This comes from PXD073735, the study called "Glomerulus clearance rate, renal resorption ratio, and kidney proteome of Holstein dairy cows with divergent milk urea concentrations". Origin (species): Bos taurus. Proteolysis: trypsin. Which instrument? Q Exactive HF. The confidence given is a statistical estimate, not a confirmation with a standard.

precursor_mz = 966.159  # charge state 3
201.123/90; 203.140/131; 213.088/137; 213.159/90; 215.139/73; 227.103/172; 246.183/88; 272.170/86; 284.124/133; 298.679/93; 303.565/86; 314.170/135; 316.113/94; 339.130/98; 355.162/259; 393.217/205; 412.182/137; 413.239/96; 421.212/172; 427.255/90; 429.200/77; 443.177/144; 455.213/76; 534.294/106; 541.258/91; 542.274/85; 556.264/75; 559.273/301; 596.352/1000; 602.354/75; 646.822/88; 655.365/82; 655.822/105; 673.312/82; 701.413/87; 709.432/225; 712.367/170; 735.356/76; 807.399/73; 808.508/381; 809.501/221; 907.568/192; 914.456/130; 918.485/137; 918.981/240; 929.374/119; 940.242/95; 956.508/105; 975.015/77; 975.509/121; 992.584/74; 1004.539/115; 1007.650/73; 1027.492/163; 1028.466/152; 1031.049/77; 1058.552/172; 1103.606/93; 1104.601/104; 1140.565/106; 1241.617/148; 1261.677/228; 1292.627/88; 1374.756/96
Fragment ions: 203.140 is y2; 559.273 is y6; 673.312 is y7; 914.456 is y10; 213.159 is b2; 413.239 is b4; 655.365 is b6; 1027.492 is b9; 1140.565 is b10; 1241.617 is b11; 541.258 is y6-H2O
Top hit: LVEALEENELTSLAEDLLGLANPDGSLA
Probability correct: 90%
Close rivals: -
PTMs: none | Chemical formula: C125H206N30O48 | Theoretical neutral mass: 2895.4601 Da | Share of listed intensity explained: 16% | Bonds covered: 10 of 27 | Protein's organism: Bos taurus